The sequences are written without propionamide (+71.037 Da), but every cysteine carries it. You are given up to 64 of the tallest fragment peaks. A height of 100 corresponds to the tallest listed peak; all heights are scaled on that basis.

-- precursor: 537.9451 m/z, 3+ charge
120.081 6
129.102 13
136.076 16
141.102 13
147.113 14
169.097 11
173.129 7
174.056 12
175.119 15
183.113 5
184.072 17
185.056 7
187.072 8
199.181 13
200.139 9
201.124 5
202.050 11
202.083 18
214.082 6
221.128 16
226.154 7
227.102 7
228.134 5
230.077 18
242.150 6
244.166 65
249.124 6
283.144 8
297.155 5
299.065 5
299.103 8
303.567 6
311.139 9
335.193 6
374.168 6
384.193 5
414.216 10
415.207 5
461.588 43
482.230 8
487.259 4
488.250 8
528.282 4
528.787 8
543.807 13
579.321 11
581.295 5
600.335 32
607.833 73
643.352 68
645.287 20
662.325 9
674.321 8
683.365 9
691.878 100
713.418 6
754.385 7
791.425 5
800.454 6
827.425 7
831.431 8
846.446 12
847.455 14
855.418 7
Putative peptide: NDPAGAIQNAESLRR
Certainty: 0.99
PTMs: none
Elemental formula: C65H110N24O24
Error: +0.6 ppm
Matched intensity: 42%
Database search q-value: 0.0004
Protein's organism: Bos taurus
Neutral mass: 1610.813 Da
Order not fixed by the main ion series: N1-D2, Q8-R14
Fragment annotation: 175.119 y1, 202.083 a2, 230.077 b2, 242.150 GAI internal, 297.155 PAGA internal, 461.588 y13^3+, 487.259 y8^2+, 543.807 y9^2+, 579.321 y10^2+, 607.833 y11^2+, 643.352 y12^2+, 683.365 y13-NH3^2+, 691.878 y13^2+

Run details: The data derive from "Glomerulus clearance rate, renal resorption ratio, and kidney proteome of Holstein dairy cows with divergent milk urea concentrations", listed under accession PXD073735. The material is from Bos taurus. Recorded for this sample: strain: German Holstein; material: kidney cortex and medulla; medium: total mixed ration, 15% crude protein. Peptides were produced with trypsin as the protease. Instrument | Q Exactive HF.